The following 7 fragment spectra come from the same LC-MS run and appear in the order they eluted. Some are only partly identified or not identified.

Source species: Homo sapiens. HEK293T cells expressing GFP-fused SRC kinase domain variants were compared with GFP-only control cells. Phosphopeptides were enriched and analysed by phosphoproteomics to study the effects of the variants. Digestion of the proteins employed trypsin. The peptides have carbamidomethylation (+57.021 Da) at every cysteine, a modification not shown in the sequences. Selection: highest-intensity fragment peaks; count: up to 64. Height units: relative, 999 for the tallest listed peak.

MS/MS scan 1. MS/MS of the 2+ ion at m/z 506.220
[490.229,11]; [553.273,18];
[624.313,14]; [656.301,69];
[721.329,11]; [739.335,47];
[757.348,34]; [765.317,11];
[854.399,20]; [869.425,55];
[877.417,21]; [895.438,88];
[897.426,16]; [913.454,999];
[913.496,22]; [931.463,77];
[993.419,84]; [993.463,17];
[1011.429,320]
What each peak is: 490.229 is y4+, 656.301 is y6-H3PO4+, 757.348 is y7-H3PO4+, 553.273 is b5-H3PO4+, 624.313 is b6-H3PO4+, 739.335 is b7-H3PO4+, 1011.429 is prec+
Assignment: RTPS(ph)EADR
Confidence in the match: 0.55
Alternatives: RT(ph)PSEADR, 0.35

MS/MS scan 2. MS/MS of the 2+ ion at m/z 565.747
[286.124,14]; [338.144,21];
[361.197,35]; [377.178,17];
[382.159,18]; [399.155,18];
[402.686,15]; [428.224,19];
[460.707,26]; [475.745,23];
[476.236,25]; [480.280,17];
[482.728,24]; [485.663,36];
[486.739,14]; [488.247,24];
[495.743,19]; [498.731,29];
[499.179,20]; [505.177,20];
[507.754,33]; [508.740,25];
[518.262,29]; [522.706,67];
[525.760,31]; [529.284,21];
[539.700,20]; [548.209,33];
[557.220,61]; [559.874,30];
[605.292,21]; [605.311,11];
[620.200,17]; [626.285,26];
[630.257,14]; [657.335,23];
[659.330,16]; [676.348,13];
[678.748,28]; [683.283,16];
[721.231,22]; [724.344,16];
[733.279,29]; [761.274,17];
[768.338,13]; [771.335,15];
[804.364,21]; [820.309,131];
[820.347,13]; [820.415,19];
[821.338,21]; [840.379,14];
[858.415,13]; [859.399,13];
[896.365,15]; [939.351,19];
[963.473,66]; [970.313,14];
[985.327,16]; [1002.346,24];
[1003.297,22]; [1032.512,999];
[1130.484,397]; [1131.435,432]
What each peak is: 377.178 is y3+, 605.292 is y5+, 963.473 is y8+, 428.224 is b4-H3PO4+, 939.351 is b8-NH3+, 1130.484 is prec+
Assignment: S(ph)TTRLDSDR
Confidence in the match: 0.85
Calculated monoisotopic mass: 1129.4765 Da

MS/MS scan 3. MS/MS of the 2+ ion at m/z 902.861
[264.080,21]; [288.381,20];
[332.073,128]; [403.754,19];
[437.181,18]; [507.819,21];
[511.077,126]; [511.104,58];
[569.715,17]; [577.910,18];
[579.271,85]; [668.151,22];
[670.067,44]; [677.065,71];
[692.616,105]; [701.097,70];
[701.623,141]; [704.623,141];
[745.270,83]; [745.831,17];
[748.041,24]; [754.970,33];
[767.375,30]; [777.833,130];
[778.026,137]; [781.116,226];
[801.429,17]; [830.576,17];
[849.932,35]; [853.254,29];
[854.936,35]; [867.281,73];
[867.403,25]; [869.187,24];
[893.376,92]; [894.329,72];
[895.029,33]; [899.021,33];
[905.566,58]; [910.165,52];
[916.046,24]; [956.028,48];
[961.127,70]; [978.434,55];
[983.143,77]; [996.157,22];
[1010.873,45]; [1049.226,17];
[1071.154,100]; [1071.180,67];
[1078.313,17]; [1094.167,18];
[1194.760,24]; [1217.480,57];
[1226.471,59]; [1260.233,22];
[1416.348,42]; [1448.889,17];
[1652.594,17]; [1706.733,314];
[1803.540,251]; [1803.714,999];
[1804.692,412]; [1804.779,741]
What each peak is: 579.271 is y5+, 1217.480 is y10+, 1226.471 is b10+, 894.329 is prec-NH3++
Assignment: NSEKEQDS(ph)EVSEDTK
Confidence in the match: 0.30

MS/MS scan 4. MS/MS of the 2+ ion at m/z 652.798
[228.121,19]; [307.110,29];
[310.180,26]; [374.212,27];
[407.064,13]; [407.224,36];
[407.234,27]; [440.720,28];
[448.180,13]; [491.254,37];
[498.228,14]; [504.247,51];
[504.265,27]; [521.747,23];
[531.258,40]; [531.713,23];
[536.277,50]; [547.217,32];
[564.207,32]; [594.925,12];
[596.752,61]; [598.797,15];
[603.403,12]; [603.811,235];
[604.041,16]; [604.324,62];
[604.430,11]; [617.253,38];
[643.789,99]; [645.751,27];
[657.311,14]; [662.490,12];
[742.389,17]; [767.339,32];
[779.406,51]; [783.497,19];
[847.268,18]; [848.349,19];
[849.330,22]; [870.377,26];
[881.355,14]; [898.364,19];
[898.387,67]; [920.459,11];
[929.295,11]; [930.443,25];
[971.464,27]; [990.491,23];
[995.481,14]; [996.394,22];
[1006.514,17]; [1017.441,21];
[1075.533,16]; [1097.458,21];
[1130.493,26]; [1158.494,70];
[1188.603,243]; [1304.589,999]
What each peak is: 310.180 is y2+, 407.234 is y3+, 536.277 is y4+, 779.406 is y6+, 898.364 is b8+, 1158.494 is b10+, 920.459 is y8-NH3+, 1006.514 is y9-H2O+, 504.247 is y9-NH3++, 881.355 is b8-NH3+, 870.377 is a8+, 1130.493 is a10+, 603.811 is prec-H3PO4++
Assignment: LS(ph)SSASREPYK
Confidence in the match: 0.35
Alternatives: LSSS(ph)ASREPYK, 0.30; LSS(ph)SASREPYK, 0.25

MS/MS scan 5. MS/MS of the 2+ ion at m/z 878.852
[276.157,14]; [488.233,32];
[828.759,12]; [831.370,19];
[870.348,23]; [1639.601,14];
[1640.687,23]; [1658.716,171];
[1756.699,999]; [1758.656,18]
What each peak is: 276.157 is y2+, 488.233 is y4+, 870.348 is prec-NH3++, 1756.699 is prec+
Assignment: RVS(ph)RSSFSS(ph)DPDEK
Confidence in the match: 0.10
Alternatives: RVSRS(ph)SFSS(ph)DPDEK, 0.10; RVSRSS(ph)FSS(ph)DPDEK, 0.05; RVSRSSFS(ph)S(ph)DPDEK, 0.05

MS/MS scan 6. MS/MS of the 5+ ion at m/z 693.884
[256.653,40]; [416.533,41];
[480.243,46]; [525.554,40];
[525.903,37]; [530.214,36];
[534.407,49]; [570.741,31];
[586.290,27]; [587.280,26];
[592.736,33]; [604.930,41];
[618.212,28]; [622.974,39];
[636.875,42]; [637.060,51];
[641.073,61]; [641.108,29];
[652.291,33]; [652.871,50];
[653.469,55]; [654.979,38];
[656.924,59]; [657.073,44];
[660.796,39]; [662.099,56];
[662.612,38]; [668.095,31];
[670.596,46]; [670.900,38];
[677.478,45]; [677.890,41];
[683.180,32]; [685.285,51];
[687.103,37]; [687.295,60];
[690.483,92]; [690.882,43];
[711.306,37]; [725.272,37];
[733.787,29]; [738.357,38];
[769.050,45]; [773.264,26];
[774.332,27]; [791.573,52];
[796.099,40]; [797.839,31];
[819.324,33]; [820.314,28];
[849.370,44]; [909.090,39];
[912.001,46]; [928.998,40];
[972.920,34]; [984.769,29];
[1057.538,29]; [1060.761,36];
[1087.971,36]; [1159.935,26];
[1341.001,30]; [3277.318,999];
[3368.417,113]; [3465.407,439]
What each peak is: 256.653 is y4++, 480.243 is y9++, 586.290 is y11++, 1060.761 is y27+++, 3277.318 is y28+, 530.214 is b5+, 1341.001 is b23++, 690.483 is prec-NH3^5, 3465.407 is prec+
Assignment: STPEDHRNS(ph)STETDQQPHS(ph)PDSSSSVHSIR
Confidence in the match: 0.10
Alternatives: STPEDHRNSS(ph)TETDQQPHS(ph)PDSSSSVHSIR, 0.10; ST(ph)PEDHRNSSTETDQQPHS(ph)PDSSSSVHSIR, 0.10; STPEDHRNSSTET(ph)DQQPHS(ph)PDSSSSVHSIR, 0.05

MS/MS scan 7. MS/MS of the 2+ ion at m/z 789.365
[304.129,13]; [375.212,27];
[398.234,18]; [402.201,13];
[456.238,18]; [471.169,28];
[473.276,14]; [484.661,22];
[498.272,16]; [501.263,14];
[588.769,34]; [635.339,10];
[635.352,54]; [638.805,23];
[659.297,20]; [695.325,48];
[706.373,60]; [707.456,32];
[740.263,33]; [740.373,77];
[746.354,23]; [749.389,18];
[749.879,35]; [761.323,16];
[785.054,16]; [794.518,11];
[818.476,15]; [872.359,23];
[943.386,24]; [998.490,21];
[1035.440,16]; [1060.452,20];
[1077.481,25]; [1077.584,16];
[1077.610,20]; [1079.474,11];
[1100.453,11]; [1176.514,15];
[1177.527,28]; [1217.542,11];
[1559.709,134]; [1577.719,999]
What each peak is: 498.272 is y4+, 635.339 is y5+, 706.373 is y6+, 1077.481 is y8+, 1176.514 is y9+, 588.769 is y9++, 695.325 is y11++, 402.201 is b4+, 501.263 is b5+, 872.359 is b7+, 943.386 is b8+, 1060.452 is y8-NH3+, 740.373 is prec-H3PO4++, 1577.719 is prec+
Assignment: STNVVY(ph)QAHHVSR
Confidence in the match: 0.99
Calculated monoisotopic mass: 1576.7148 Da